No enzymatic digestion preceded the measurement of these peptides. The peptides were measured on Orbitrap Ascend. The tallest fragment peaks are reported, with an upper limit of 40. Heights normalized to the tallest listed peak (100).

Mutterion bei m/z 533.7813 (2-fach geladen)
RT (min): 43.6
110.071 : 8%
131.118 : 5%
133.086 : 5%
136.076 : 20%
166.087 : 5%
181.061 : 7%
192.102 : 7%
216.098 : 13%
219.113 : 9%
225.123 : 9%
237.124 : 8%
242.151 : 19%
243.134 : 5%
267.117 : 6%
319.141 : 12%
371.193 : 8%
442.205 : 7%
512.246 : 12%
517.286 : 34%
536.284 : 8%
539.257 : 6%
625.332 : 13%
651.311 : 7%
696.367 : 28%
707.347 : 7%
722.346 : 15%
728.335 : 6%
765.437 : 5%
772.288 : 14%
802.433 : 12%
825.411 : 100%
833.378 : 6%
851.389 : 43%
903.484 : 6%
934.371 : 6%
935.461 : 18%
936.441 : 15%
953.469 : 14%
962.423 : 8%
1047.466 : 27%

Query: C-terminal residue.
Residue: tyrosine (Y).

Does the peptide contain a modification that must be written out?
No, none.

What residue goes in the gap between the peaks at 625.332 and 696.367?
They sit 71.035 apart, and that matches alanine (A) (residue mass 71.037).

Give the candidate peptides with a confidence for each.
{"IQEALSRSY": "firm"}

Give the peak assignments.
m/z 512.246: y(4)
m/z 625.332: y(5)
m/z 696.367: y(6)
m/z 825.411: y(7)
m/z 953.469: y(8)
m/z 242.151: b(2)
m/z 371.193: b(3)
m/z 935.461: y(8)-H2O
m/z 936.441: y(8)-NH3
m/z 225.123: b(2)-NH3
m/z 136.076: Imm-Y

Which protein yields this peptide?
Charged multivesicular body protein 5 (CHMP5, Q9NZZ3), residues 145 to 153.

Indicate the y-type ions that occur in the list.
y4, y5, y6, y7 and y8.